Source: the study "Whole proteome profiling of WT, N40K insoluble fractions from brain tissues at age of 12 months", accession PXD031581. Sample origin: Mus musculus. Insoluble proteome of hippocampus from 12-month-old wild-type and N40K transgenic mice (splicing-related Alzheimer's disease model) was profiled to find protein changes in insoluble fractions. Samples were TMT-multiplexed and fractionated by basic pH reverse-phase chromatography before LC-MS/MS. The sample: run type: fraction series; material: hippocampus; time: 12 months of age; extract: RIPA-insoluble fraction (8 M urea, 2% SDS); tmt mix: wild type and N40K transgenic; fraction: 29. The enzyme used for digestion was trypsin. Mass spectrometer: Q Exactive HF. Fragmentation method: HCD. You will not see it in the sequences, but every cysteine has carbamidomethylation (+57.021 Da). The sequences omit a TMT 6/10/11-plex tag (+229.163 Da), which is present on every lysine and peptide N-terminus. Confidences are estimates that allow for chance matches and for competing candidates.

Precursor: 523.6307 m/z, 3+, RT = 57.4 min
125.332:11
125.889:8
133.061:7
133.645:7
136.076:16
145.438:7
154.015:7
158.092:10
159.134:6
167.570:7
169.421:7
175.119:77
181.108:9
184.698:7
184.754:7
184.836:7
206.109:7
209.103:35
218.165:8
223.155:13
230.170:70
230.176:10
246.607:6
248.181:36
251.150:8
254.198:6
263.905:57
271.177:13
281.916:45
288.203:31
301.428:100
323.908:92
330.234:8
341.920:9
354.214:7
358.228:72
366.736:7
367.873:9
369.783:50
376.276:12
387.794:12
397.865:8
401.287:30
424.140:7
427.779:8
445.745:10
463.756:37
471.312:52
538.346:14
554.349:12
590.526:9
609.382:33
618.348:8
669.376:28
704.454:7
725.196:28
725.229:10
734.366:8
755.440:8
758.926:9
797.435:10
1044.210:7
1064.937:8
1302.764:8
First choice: QLM(ox)DQVAHILR - 99%
Mods: oxidation on M3; Calculated monoisotopic mass: 1567.8707 Da; Precursor mass error: -0.3 ppm; Bonds covered: 8 of 10; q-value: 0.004; Source protein: Receptor-type tyrosine-protein phosphatase N2 (Ptprn2, P80560); Residues: 514-524; Organism: Mus musculus; Precursor neutral mass: 1567.870 Da; Order not fixed by the main ion series: D4-V6
Interpreted peaks: 175.119 [y1], 358.228 [b1], 230.170 [cleaved tag], 471.312 [b2], 609.382 [y5], 288.203 [y2], 401.287 [y3], 669.376 [b4-CH4SO], 538.346 [y4], 271.177 [y2-NH3], 554.349 [b3-CH4SO], 158.092 [y1-NH3], 797.435 [b5-CH4SO], 330.234 [a1], 618.348 [b3]